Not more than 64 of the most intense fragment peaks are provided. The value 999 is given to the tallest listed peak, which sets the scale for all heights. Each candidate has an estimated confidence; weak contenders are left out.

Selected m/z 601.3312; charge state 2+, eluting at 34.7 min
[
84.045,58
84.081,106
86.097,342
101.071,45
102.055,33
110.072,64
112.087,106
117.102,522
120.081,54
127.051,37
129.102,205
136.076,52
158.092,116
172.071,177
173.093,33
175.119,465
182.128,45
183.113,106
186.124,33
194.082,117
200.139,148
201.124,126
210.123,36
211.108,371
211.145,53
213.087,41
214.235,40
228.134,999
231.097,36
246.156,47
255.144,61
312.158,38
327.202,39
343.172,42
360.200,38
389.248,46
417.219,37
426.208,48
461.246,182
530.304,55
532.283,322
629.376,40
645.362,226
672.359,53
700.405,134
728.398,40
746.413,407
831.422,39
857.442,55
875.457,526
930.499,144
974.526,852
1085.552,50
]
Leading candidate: VQVETLATNAR
Chance of being right: 99%
PTMs: none | Elemental formula: C50H88N16O18 | Error: +1.3 ppm | Intensity explained: 70% | Bond coverage: 9 of 10 | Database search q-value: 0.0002 | Residues the ladder does not order: V1-Q2
Peak labels:
- immonium E-H2O, 84.045
- immonium L/I, 86.097
- immonium Q, 101.071
- immonium E, 102.055
- immonium R-NH3, 112.087
- y1-NH3, 158.092
- int. AT, 173.093
- y1, 175.119
- a2, 200.139
- b2-H2O, 210.123
- b2-NH3, 211.108
- int. ET-H2O, 213.087
- b2, 228.134
- int. ET, 231.097
- y2, 246.156
- b3, 327.202
- y3-NH3, 343.172
- y3, 360.200
- y4, 461.246
- y5, 532.283
- y6, 645.362
- y7-H2O, 728.398
- y7, 746.413
- y8-H2O, 857.442
- y8, 875.457
- y9, 974.526
- y10-NH3, 1085.552

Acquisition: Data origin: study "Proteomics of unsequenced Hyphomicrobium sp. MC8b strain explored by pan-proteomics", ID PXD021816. The analysed material came from Hyphomicrobium sp. MC8b. Experimental condition: strain: MC8b; material: cells; medium: mineral minimal medium; time: exponential phase; genome: PRJEB40967. Enzyme used for proteolysis: trypsin. Which instrument? Q Exactive HF.